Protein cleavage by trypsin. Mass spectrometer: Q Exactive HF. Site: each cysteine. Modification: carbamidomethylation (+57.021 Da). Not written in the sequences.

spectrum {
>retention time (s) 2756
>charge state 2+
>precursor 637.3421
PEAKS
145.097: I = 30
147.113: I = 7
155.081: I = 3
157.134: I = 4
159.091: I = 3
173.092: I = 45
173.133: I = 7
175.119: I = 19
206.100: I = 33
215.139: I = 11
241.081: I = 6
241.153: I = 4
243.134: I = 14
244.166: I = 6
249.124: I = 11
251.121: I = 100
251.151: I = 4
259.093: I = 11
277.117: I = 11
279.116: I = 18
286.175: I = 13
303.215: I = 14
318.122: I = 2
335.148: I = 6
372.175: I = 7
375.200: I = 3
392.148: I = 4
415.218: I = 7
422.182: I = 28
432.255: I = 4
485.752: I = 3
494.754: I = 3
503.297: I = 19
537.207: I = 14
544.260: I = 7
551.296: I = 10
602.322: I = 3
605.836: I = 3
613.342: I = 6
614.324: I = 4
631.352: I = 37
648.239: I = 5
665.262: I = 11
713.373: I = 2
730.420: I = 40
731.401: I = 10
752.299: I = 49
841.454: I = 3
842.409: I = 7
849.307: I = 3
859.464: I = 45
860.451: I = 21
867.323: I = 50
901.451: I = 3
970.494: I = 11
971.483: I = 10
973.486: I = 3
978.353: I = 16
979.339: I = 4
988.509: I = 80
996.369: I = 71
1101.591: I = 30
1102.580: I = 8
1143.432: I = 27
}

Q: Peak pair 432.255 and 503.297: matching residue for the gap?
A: Here the gap is 71.042, a match for alanine (A) with its residue mass of 71.037.

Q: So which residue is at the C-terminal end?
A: The residue is lysine (K).

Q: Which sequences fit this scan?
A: TAIEEVQAERK
How sure: near certain

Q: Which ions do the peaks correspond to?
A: 145.097 a2, 147.113 y1, 155.081 b2-H2O, 173.092 b2, 215.139 internal-IE-CO, 241.081 internal-EE-H2O, 243.134 internal-IE, 259.093 internal-EE, 286.175 b3, 303.215 y2, 372.175 internal-IEE, 415.218 b4, 432.255 y3, 485.752 y8-H2O 2+, 494.754 y8 2+, 503.297 y4, 544.260 b5, 551.296 y9 2+, 613.342 y5-H2O, 614.324 y5-NH3, 631.352 y5, 730.420 y6, 841.454 y7-H2O, 859.464 y7, 970.494 y8-H2O, 971.483 b9, 988.509 y8, 1101.591 y9

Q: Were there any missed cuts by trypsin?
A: 1 missed: after R10.

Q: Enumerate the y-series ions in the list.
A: y1, y2, y3, y4, y5, y6, y7, y8 and y9.